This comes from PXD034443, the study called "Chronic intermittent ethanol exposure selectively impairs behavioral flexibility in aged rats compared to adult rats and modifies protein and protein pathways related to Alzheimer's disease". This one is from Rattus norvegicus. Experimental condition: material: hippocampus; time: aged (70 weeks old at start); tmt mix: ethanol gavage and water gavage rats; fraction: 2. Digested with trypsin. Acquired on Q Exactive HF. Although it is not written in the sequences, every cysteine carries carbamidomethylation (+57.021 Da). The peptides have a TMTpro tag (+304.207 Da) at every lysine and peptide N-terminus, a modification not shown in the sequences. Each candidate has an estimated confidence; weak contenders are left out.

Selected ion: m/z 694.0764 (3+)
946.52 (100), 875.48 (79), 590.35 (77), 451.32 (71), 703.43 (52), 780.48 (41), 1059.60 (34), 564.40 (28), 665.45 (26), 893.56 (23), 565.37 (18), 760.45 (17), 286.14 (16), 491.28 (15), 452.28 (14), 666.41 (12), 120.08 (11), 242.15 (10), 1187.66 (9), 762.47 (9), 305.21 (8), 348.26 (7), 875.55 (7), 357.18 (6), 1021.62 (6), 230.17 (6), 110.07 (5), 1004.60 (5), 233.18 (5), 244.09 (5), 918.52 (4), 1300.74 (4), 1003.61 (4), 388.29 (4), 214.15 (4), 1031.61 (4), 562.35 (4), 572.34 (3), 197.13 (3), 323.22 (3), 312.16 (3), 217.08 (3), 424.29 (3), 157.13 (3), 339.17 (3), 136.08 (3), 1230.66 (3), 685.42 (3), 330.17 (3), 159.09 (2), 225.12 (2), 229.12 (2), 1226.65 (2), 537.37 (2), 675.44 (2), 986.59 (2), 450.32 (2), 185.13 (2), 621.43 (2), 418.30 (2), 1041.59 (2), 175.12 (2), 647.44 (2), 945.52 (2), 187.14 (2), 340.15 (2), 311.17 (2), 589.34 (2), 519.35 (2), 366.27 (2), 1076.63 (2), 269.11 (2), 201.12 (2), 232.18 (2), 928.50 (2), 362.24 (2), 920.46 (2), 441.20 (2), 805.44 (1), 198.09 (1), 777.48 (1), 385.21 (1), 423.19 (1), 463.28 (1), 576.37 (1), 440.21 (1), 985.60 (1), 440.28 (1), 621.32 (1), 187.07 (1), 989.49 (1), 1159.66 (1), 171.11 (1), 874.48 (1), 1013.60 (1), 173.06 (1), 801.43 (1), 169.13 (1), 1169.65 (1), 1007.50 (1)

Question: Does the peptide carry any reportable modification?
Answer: None to report.

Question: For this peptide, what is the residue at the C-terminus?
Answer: Lysine [K].

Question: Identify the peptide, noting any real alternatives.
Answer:
1. GEVLGDALQLDTLK (0.99)

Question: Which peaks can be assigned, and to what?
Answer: int(AL-CO) at 157.13, int(LG) at 171.11, int(GD) at 173.06, int(AL) at 185.13, int(DA) at 187.07, int(EV-CO) at 201.12, int(LQ-CO) at 214.15, int(DT) at 217.08, int(EV) at 229.12, int(LQ) at 242.15, int(GDA) at 244.09, int(LGD) at 286.14, tag ion at 305.21, int(LDT-H2O) at 312.16, int(LDT) at 330.17, int(QLD) at 357.18, b1 at 362.24, int(VLGD) at 385.21, y1 at 451.32, a2 at 463.28, b2 at 491.28, a3 at 562.35, y2 at 564.40, b3-H2O at 572.34, b3 at 590.35, y3-H2O at 647.44, y3 at 665.45, a4 at 675.44, b4-H2O at 685.42, b4 at 703.43, b5 at 760.45, y4-H2O at 762.47, y4 at 780.48, b6 at 875.48, y5-H2O at 875.55, y5 at 893.56, a7 at 918.52, b7-H2O at 928.50, b7 at 946.52, y6-H2O at 1003.61, y6-NH3 at 1004.60, y6 at 1021.62, a8 at 1031.61, b8-H2O at 1041.59, b8 at 1059.60, a9 at 1159.66, b9-H2O at 1169.65, b9 at 1187.66, b10 at 1300.74

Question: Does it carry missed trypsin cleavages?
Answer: None.

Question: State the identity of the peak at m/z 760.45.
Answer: The ion b5 gives the peak at m/z 760.45; it corresponds to the first 5 residues (GEVLG), charge 1+.

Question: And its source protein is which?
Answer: Nuclear mitotic apparatus protein 1 (Numa1, F1LW91), residues 404 to 417.